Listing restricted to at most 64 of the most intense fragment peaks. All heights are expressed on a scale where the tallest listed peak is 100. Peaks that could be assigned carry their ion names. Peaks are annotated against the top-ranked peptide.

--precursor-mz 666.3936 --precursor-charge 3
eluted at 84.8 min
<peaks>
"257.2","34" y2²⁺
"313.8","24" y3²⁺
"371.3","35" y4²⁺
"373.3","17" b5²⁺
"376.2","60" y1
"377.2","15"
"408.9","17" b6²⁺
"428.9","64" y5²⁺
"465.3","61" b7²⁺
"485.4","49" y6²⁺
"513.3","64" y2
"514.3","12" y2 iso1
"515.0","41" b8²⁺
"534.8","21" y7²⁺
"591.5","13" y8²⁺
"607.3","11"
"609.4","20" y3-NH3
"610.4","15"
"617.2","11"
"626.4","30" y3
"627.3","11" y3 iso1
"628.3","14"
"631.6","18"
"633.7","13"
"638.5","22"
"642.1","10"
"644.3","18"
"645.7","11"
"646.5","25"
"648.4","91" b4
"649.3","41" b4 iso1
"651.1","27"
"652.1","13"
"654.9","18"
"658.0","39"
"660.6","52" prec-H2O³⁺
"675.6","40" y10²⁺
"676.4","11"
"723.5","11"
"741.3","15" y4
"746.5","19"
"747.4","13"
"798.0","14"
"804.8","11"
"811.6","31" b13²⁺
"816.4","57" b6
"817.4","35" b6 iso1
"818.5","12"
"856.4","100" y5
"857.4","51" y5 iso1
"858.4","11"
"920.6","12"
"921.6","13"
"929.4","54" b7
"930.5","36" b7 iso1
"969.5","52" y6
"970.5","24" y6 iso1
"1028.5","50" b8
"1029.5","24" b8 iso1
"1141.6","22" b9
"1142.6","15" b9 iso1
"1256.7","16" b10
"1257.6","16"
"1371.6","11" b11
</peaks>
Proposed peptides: {"[+229.1629]-FVGDPALVLN[+0.9840]DIHK[+229.1629]": "almost certain"}
Mods: a TMT 6/10/11-plex tag on the N-terminus, deamidation on N10 and a TMT 6/10/11-plex tag on K14
Formula: C87[13C]8H151N19[15N]2O25
Calculated monoisotopic mass: 1996.1399 Da
Error: +9.5 ppm
Cleavages seen: 10 of 13
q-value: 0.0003

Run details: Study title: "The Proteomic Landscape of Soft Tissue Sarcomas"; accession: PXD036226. Sample source (organism): Homo sapiens. Proteomic profiling of formalin-fixed paraffin-embedded tumour specimens from 321 soft tissue sarcoma patients across 11 histological subtypes, to find molecular subgroups and prognostic signatures. Samples were multiplexed with TMT 11-plex alongside a pooled reference channel and fractionated, so each run holds a mix of patients. Proteins were cut into peptides with trypsin. Note that the data were acquired on Orbitrap Fusion Lumos with CID fragmentation. MS2 resolution: low (0.5 m/z tolerance).